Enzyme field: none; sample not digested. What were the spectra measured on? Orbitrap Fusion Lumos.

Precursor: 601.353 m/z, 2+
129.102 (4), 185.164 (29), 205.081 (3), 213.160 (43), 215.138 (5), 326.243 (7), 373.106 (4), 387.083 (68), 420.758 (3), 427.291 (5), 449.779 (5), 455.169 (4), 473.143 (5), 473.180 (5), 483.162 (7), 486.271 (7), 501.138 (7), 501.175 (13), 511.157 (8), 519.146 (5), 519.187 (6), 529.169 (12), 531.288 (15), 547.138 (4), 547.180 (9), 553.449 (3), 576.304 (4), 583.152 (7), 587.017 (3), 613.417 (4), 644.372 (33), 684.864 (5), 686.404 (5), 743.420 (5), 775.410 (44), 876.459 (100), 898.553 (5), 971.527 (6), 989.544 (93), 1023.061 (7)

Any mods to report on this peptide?
No modifications to list.

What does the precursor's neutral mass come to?
From (m/z − 1.00728) × 2 we get 1200.691 Da.

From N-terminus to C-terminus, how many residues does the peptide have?
Residues: 11.

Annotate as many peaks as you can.
205.081	y2
531.288	y5
644.372	y6
775.410	y7
876.459	y8
989.544	y9
213.160	b2
326.243	b3
427.291	b4
898.553	b8
449.779	b8^2
971.527	y9-H2O
486.271	y9-H2O^2
185.164	a2
215.138	LT internal

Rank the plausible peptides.
VLLTMIARVAD - near certain, 99%

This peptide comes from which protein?
Vesicle-trafficking protein SEC22b (SEC22B, O75396), residues 2 to 12.

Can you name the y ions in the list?
y2, y5, y6, y7, y8 and y9.

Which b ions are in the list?
b2, b3, b4 and b8.